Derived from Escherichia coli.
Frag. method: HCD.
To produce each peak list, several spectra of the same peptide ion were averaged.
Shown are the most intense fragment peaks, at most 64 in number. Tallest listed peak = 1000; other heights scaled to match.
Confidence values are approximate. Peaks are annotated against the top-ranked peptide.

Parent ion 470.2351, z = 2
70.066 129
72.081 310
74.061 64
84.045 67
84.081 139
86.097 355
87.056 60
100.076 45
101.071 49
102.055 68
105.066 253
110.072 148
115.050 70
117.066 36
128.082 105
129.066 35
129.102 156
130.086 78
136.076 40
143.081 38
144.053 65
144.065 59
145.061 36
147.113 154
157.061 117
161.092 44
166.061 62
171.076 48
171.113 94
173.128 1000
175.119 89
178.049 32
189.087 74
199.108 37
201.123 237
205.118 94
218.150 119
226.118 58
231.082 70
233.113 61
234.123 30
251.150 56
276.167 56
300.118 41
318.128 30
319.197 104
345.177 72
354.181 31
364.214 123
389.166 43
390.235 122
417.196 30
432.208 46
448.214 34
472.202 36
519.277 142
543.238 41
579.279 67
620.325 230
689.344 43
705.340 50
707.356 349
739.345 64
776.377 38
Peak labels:
74.061  imm T
84.045  imm E-H2O
84.081  imm K-NH3
86.097  imm L/I
102.055  imm E
129.102  y1-H2O
130.086  y1-NH3
147.113  y1
201.123  y2-NH3
205.118  a2
218.150  y2
233.113  b2
300.118  internal-STE-H2O
318.128  internal-STE
319.197  y3
345.177  y7-H2O²⁺
354.181  y7²⁺
389.166  internal-STEA
390.235  y4
519.277  y5
620.325  y6
689.344  y7-H2O
707.356  y7
Candidate peptides:
1) SL(diox)STEATAK - 0.99
Molecular formula: C37H66N10O18 | Bond coverage: 7 of 8 | Source protein: Small ribosomal subunit protein uS15 (rpsO, P0ADZ4) | Species: Escherichia coli | Order not fixed by the main ion series: S1-L2